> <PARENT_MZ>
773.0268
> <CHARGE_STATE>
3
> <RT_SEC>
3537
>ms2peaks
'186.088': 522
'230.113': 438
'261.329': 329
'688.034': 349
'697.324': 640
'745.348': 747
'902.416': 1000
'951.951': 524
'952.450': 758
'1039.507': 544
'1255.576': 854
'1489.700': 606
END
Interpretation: GQTQVAENPHSEYGLTDSVER 0.90
PTMs: none | Chemical formula: C96H149N29O38 | Bond coverage: 6 of 20 | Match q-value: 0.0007 | Organism: Mus musculus | Observed mass: 2316.059 Da | Order not shown by the fragments: G1-Q2, T3-Q4, A6-N8, P9-H10, S11-E12, Y13-R21
Fragment annotation: 186.088 -> b2+, 230.113 -> int QT, 697.324 -> b7-NH3+, 745.348 -> y13++, 902.416 -> y16++, 951.951 -> y17++, 952.450 -> y17++ isotope, 1039.507 -> y9+, 1255.576 -> y11+, 1489.700 -> y13+

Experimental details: Species: Mus musculus. Digest: trypsin. MS2 spectra: HCD, acquired on Orbitrap Exploris 480.